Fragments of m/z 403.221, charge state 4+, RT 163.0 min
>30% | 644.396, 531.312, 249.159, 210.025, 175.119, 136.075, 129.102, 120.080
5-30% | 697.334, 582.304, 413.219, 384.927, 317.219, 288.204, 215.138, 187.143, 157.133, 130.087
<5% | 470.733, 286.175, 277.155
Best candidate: TLALSAIDKDYMLR
Estimated confidence: 99%
Formula: C71H120N18O22S; Calculated monoisotopic mass: 1608.8545 Da; Bond coverage: 8 of 13; Organism: Pseudomonas putida
Peak annotations: y1 at 175.119; y2 at 288.204; y4 at 582.304; y5 at 697.334; y6^2+ at 413.219; y7^2+ at 470.733; b2 at 215.138; b3 at 286.175; a2 at 187.143; immonium Y at 136.075

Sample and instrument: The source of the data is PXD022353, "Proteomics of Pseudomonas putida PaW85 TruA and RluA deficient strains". Organism: Pseudomonas putida KT2440. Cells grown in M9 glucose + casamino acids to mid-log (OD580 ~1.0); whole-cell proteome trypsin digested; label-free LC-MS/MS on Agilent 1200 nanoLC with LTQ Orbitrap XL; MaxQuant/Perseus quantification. Sample details: strain: PaW85 (KT2440 isogenic); material: whole cells; genotype: truA deletion; medium: M9 glucose + casamino acids; time: mid-log phase. Peptides were produced with trypsin as the protease. Data acquired on LTQ Orbitrap XL.